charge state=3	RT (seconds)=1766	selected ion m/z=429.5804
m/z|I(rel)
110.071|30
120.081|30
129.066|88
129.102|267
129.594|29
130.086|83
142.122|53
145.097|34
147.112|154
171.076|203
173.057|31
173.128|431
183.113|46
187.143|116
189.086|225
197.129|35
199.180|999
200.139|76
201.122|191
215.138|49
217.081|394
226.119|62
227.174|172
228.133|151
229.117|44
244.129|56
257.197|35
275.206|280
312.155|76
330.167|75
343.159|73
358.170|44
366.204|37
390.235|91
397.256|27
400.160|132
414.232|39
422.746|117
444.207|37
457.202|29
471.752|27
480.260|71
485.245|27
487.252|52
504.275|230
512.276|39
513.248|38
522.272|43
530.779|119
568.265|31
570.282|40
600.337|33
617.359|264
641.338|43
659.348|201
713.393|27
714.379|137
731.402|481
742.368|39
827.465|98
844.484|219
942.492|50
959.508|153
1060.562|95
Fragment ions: y1 at 147.112, y2 at 275.206, y3 at 390.235, y4 at 504.275, y5 at 617.359, y6 at 731.402, y6 2+ at 366.204, y7 at 844.484, y7 2+ at 422.746, y8 at 959.508, y8 2+ at 480.260, y9 at 1060.562, y9 2+ at 530.779, b2 at 227.174, y1-H2O at 129.102, y1-NH3 at 130.086, y2-H2O at 257.197, y2-NH3 2+ at 129.594, y4-NH3 at 487.252, y4-NH3 2+ at 244.129, y5-NH3 at 600.337, y6-H2O at 713.393, y6-NH3 at 714.379, y7-NH3 at 827.465, y7-NH3 2+ at 414.232, y8-NH3 at 942.492, y9-NH3 2+ at 522.272, a2 at 199.180, internal IT-CO at 187.143, internal TD-CO at 189.086, internal IT-H2O at 197.129, internal LN-CO at 200.139, internal DL-CO at 201.122, internal IT at 215.138, internal TD at 217.081, internal LN at 228.133, internal DL at 229.117, internal ITD-H2O at 312.155, internal ITD at 330.167, internal DLN at 343.159, internal NDK at 358.170, internal TDLN at 444.207, internal NLND at 457.202
Sequence: LITDLNLNDKK
How sure: very strong, 99%
Formula: C56H99N15O19
Precursor mass error: -3.7 ppm
Intensity explained: 79%
Backbone bonds with an ion: 9 of 10
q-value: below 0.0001
Neutral mass: 1285.719 Da

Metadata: For digestion, trypsin was used. The spectra come from Orbitrap Exploris 480, and fragmentation was by HCD.